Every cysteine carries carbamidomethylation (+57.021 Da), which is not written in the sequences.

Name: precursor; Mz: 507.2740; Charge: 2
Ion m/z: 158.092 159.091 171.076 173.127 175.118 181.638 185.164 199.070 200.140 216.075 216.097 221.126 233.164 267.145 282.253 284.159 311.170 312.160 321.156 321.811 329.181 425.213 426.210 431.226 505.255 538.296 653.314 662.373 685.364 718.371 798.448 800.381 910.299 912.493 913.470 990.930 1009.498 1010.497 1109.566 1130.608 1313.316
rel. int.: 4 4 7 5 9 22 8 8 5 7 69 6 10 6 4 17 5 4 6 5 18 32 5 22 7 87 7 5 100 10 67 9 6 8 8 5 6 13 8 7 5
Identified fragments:
175.118 → y1 +R
425.213 → y3 +SY
538.296 → y4 +L
685.364 → y5 +F
798.448 → y6 +L
912.493 → y7 +N
216.097 → b2 +TN
329.181 → b3 +L
158.092 → y1-17
321.156 → y2-17
199.070 → b2-17
311.170 → b3-18
Peptide call: TNLFLSYR
Confidence: 99%
Mods: none
Formula: C47H72N12O13
Monoisotopic mass: 1012.5342 Da
Precursor mass error: -0.7 ppm
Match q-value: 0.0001
Species: Saccharomyces cerevisiae
Neutral mass: 1012.533 Da

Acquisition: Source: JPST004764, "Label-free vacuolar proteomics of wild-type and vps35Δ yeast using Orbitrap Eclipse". Sample source (organism): Saccharomyces cerevisiae. Sample details: strain: BY4741; material: isolated vacuoles; genotype: vps35 deletion; time: stationary phase. The digestion used trypsin. Peptides were fragmented with HCD and the spectra were recorded on Orbitrap Eclipse.